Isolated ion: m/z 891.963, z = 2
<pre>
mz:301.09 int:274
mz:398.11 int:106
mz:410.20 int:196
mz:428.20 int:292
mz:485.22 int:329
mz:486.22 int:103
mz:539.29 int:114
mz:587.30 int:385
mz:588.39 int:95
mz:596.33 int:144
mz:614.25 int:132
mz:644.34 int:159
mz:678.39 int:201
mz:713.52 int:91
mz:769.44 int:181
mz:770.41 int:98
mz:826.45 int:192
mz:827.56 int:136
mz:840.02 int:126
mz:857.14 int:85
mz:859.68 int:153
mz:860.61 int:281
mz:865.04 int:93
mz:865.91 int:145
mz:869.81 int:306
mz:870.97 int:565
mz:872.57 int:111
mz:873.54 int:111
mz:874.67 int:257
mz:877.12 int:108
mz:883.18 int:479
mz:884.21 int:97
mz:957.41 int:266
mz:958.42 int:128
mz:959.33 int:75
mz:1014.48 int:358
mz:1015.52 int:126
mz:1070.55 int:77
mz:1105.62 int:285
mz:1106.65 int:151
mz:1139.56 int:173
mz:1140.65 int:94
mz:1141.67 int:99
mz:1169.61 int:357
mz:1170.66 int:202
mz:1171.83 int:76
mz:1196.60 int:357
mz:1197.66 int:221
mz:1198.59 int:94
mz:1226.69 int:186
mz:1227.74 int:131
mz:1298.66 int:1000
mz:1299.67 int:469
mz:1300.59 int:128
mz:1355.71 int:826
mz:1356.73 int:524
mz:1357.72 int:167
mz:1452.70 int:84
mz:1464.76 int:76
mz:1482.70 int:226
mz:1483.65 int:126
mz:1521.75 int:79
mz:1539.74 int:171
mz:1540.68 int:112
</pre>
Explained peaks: 428.20 [y4]; 614.25 [y5 +E(cam)]; 826.45 [y7 +LV]; 1196.60 [y11]; 587.30 [b5]; 957.41 [b9]; 1070.55 [b10 +L]; 1169.61 [b11 +V]; 1355.71 [b12 +E(cam)]; 678.39 [b12^2]; 1452.70 [b13 +P]; 1539.74 [b14 +S]; 410.20 [y4-18]; 596.33 [y5-18]; 1521.75 [b14-18]; 713.52 [y6 or a7]; 883.18 [parent-18^2]; 588.39 [b5 M+1]; 958.42 [b9 M+1]; 1170.66 [b11 M+1]; 1197.66 [y11 M+1]; 1356.73 [b12 M+1]; 1540.68 [b14 M+1]
Proposed peptides:
* TRLSEPGTDLVE(cam)PSPK [40%]
* something unlisted [60%]

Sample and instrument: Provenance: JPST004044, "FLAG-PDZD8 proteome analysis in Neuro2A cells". This one is from Mus musculus. Proteins were cut into peptides with trypsin. The instrument in this experiment was LTQ Orbitrap. Fragment tolerance: 0.5 m/z.